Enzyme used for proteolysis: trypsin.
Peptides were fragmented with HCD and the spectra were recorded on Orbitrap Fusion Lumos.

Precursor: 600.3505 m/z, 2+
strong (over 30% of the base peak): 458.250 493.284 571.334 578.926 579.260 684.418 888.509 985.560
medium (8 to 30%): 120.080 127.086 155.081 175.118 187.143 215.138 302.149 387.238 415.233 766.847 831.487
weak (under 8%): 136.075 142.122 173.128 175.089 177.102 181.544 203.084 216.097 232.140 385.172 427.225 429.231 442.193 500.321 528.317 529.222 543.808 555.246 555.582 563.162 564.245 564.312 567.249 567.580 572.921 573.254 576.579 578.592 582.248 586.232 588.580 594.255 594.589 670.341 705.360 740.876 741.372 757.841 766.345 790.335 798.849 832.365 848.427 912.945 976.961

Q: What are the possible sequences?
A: ITPGFILPWR [very strong, 99%]

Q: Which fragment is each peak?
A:
| m/z | ion |
|---|---|
| 120.080 | immonium F |
| 127.086 | internal-PG-CO |
| 155.081 | internal-PG |
| 175.118 | y1 |
| 187.143 | a2 |
| 215.138 | b2 |
| 302.149 | internal-PGF |
| 415.233 | internal-PGFI |
| 458.250 | y3 |
| 493.284 | y8++ |
| 528.317 | internal-PGFIL |
| 543.808 | y9++ |
| 571.334 | y4 |
| 684.418 | y5 |
| 831.487 | y6 |
| 888.509 | y7 |
| 985.560 | y8 |

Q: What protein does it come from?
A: Histone-lysine N-methyltransferase 2C (KMT2C, Q8NEZ4), residues 155 to 164.